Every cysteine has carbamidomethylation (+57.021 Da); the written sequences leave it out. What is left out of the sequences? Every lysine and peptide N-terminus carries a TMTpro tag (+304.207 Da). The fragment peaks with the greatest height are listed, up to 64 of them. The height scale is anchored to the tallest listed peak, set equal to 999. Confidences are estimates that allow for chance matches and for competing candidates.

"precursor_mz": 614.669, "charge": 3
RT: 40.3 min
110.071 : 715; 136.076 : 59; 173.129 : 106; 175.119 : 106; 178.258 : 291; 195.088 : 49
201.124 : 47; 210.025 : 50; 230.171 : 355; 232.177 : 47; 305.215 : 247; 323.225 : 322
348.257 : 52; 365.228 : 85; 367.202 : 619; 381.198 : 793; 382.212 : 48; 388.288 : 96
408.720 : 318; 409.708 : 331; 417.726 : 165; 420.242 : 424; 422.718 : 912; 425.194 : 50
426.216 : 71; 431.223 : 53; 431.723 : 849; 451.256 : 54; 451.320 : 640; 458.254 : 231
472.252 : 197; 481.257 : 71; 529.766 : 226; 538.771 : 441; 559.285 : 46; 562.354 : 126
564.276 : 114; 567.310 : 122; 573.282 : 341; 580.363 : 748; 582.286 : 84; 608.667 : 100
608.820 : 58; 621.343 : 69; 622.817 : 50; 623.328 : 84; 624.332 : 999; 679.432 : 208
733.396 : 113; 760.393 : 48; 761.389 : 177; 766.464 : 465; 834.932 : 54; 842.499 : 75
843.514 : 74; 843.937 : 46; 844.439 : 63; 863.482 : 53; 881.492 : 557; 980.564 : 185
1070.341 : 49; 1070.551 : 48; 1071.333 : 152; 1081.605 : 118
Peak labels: 110.071: imm(H), 173.129: internal-TV-CO, 195.088: internal-GH, 201.124: internal-TV, 305.215: tag ion, 381.198: b4²⁺, 420.242: b1, 422.718: b5-H2O²⁺, 431.723: b5²⁺, 451.320: y1, 472.252: b6-H2O²⁺, 481.257: b6²⁺, 529.766: b7-H2O²⁺, 538.771: b7²⁺, 562.354: y2-H2O, 567.310: b2, 573.282: b8-H2O²⁺, 580.363: y2, 582.286: b8²⁺, 608.667: precursor-H2O³⁺, 622.817: b9-H2O²⁺, 624.332: b3, 679.432: y3, 733.396: a4, 761.389: b4, 766.464: y4, 863.482: y5-H2O, 881.492: y5, 980.564: y6, 1081.605: y7
Top candidate: DFGHTVDSVEK
Conf.: very strong, 99%
PTMs: only the fixed ones; Monoisotopic mass: 1840.9816 Da; Share of listed intensity explained: 70%; Backbone bonds with an ion: 10 of 10; Protein match: Spectrin beta chain, erythrocytic (Sptb, P15508); Protein's organism: Mus musculus; Neutral mass: 1840.985 Da

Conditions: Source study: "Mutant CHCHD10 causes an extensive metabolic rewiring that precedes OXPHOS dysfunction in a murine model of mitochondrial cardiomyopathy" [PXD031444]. Taxon: Mus musculus. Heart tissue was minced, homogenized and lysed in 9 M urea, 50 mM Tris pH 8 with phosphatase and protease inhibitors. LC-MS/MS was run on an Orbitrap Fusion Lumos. Conditions of this sample: material: heart. The peptides result from digestion with trypsin. Instrument = Orbitrap Fusion Lumos; fragmentation = HCD.